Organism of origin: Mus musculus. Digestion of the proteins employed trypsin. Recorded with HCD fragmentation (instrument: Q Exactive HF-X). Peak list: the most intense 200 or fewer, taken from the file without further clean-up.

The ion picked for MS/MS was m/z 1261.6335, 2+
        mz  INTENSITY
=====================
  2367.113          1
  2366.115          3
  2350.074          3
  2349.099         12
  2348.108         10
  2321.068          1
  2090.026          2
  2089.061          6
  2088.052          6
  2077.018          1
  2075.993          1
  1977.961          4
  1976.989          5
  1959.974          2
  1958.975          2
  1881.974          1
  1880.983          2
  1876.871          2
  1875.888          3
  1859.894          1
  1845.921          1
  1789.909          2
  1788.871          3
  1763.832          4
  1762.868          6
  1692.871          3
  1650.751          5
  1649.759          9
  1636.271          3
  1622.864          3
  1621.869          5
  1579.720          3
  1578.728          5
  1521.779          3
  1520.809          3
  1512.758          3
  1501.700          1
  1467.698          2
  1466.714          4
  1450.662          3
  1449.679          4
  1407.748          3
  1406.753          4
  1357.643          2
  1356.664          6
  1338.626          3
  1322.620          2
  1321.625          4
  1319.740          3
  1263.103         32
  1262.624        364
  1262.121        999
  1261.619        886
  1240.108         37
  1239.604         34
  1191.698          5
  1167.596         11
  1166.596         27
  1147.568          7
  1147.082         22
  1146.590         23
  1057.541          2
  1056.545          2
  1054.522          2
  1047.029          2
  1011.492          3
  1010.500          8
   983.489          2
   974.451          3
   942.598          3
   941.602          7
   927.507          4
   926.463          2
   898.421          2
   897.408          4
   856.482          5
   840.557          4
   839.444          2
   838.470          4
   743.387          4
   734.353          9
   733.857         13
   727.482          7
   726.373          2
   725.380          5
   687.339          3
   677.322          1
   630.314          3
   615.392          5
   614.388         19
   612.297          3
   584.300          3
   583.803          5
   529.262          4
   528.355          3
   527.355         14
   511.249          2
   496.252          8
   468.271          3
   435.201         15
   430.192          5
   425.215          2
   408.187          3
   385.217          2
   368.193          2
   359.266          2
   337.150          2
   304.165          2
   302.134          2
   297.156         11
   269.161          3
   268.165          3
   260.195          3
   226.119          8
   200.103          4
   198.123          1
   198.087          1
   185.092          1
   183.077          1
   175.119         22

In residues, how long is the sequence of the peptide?
The peptide has 22 residues.

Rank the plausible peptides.
TEAQVTLLAEQGDRLYGLEMER
Probability: 0.99
Next best: none close

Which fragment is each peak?
175.119 is y1, 304.165 is y2, 435.201 is y3, 677.322 is y5, 897.408 is y7, 1010.500 is y8, 1166.596 is y9, 1338.626 is y11, 1466.714 is y12, 733.857 is y12++, 1047.029 is y18++, 1146.590 is y20++, 302.134 is b3, 430.192 is b4, 529.262 is b5, 630.314 is b6, 743.387 is b7, 856.482 is b8, 927.507 is b9, 1056.545 is b10, 1356.664 is b13, 1512.758 is b14, 1845.921 is b17, 1958.975 is b18, 2088.052 is b19, 2348.108 is b21, 1321.625 is y11-NH3, 1449.679 is y12-NH3, 1578.728 is y13-NH3, 1649.759 is y14-NH3, 1762.868 is y15-NH3, 1875.888 is y16-NH3, 1976.989 is y17-NH3, 511.249 is b5-H2O, 612.297 is b6-H2O, 725.380 is b7-H2O, 726.373 is b7-NH3, 838.470 is b8-H2O, 839.444 is b8-NH3, 200.103 is int. AQ, 385.217 is int. DRL, 734.353 is y12++ 13C, 1057.541 is b10 13C, 1147.082 is y20++ 13C, 1167.596 is y9 13C, 1322.620 is y11-NH3 13C, 1579.720 is y13-NH3 13C, 1650.751 is y14-NH3 13C, 1959.974 is b18 13C, 2089.061 is b19 13C, 2349.099 is b21 13C

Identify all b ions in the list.
b3, b4, b5, b6, b7, b8, b9, b10, b13, b14, b17, b18, b19 and b21.

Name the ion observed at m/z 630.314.
That's b6 at m/z 630.314, in other words the first 6 residues (TEAQVT), charge 1+.

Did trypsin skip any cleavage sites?
No cut occurred after R14, so the count is 1.